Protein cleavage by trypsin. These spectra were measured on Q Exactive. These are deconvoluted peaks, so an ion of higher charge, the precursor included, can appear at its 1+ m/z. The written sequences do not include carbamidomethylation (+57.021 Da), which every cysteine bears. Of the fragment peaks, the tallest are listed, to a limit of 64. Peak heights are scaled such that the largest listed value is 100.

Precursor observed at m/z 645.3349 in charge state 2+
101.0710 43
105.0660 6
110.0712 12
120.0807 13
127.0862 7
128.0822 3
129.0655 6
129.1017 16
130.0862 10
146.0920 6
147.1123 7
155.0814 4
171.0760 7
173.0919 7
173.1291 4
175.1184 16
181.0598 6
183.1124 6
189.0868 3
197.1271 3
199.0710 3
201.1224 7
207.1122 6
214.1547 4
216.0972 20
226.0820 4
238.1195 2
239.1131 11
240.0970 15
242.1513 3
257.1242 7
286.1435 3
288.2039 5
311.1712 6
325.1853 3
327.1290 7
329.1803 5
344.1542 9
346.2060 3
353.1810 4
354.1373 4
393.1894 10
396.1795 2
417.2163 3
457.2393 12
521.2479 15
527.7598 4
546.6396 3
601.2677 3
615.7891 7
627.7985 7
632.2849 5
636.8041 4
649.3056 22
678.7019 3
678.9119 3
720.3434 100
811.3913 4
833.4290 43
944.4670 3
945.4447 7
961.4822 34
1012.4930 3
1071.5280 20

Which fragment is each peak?
101.0710 (imm(Q)), 173.1291 (a2), 175.1184 (y1), 183.1124 (b2-H2O), 201.1224 (b2), 216.0972 (int(SQ)), 257.1242 (int(QQ)), 311.1712 (b3-H2O), 329.1803 (b3), 344.1542 (int(SQQ)), 393.1894 (y3), 417.2163 (y7 2+), 457.2393 (b4), 521.2479 (y4), 632.2849 (y5-NH3), 649.3056 (y5), 720.3434 (y6), 833.4290 (y7), 961.4822 (y8), 1071.5280 (y9-H2O)

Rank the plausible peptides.
LSQQIAQQSMR
Match confidence: very strong